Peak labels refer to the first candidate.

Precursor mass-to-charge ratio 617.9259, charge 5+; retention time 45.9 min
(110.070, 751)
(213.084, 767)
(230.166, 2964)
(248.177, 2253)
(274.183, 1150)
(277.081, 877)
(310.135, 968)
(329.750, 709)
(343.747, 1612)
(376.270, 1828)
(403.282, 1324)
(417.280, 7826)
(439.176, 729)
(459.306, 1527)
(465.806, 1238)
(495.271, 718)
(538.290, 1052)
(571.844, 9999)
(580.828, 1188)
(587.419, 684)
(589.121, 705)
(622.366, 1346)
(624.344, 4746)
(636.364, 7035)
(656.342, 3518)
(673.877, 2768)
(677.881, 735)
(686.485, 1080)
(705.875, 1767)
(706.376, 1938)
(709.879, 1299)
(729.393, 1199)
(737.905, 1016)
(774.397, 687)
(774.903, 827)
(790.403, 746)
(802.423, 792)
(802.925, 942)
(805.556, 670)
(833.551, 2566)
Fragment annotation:
ion	m/z
y1	376.27
y7++	656.34
y8++	705.88
b1	587.42
b2	686.49
b2++	343.75
b3	833.55
b3++	417.28
b4++	465.81
b6++	571.84
b7++	636.36
b8++	709.88
b9++	774.40
y2-CH4SO	459.31
y7-CH4SO++	624.34
y8-CH4SO++	673.88
a3	805.56
internal PD	213.08
internal EM[Oxidation]	277.08
internal PPD	310.14
internal PPDE	439.18
tag ion	230.17
y8++ isotope	706.38
b9++ isotope	774.90
Candidates, best first:
1. [TMT6plex]-K[TMT6plex]VFPPDEM[Oxidation]EQVSNK[TMT6plex]DDM[Oxidation]K[TMT6plex], 99%
Modified residues: a TMT 6/10/11-plex tag on the N-terminus, a TMT 6/10/11-plex tag on K1, oxidation on M8, a TMT 6/10/11-plex tag on K14, oxidation on M17 and a TMT 6/10/11-plex tag on K18
Elemental formula: C123[13C]16H225N27[15N]4O42S2
Theoretical neutral mass: 3084.6283 Da
Backbone bonds with an ion: 11 of 17
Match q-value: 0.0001
Species: Mus musculus
Residues whose order the peaks leave open: P5-D6, S12-M17

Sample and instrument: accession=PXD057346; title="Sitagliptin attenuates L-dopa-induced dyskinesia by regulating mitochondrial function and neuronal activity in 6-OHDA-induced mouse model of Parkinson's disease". organism=Mus musculus. Recorded for this sample: run type: fraction series; material: striatum; mixed conditions: vehicle + L-dopa and sitagliptin + L-dopa; fraction: fraction 01. The enzyme used for digestion was trypsin. Data were collected with HCD fragmentation on Orbitrap Exploris 240.